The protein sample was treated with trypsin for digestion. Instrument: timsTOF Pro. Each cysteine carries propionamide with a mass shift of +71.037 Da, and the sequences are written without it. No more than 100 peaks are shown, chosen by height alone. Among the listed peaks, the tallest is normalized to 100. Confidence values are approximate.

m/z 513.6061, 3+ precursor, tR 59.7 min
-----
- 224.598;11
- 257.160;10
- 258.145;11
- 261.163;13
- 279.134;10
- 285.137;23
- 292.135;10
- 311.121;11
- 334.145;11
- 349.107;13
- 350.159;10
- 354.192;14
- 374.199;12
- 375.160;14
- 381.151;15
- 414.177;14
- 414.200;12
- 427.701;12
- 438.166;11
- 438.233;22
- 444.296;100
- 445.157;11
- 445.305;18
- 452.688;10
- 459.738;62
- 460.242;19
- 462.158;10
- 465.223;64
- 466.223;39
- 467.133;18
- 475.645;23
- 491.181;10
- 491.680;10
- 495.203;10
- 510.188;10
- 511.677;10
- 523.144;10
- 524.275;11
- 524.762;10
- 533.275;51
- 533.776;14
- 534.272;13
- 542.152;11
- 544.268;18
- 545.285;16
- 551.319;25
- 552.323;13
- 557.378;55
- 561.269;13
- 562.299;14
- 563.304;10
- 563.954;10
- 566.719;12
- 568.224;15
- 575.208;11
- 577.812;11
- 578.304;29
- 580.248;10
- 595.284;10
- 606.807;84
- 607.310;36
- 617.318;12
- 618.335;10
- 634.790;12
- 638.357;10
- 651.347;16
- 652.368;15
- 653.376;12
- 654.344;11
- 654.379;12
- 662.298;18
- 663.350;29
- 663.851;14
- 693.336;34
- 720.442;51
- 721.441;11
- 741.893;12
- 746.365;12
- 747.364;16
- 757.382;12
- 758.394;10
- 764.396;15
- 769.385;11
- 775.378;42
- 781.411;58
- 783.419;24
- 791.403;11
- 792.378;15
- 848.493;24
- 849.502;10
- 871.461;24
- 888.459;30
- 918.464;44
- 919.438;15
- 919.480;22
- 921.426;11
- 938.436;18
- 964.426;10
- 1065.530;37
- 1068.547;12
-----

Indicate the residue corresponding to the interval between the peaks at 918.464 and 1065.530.
The difference is 147.066, which corresponds to phenylalanine (F), residue mass 147.068.

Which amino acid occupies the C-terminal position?
Residue: lysine (K).

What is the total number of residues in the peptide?
13 residues long.

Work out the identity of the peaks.
257.16 -> y2-H2O+, 258.15 -> y2-NH3+, 414.18 -> FHE internal, 438.23 -> y3+, 459.74 -> y7++, 460.24 -> y7++ M+1, 524.28 -> y8-H2O++, 524.76 -> y8-NH3++, 533.28 -> y8++, 533.78 -> y8++ M+1, 545.29 -> IFFH internal, 551.32 -> y4+, 552.32 -> y4+ M+1, 606.81 -> y9++, 607.31 -> y9++ M+1, 652.37 -> y5+, 653.38 -> y5+ M+1, 654.34 -> y10-H2O++, 663.35 -> y10++, 663.85 -> y10++ M+1, 758.39 -> b7+, 781.41 -> y6+, 918.46 -> y7+, 1065.53 -> y8+

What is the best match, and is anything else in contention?
GGVIFFHETLYQK
Certainty: 0.99
Close rivals: none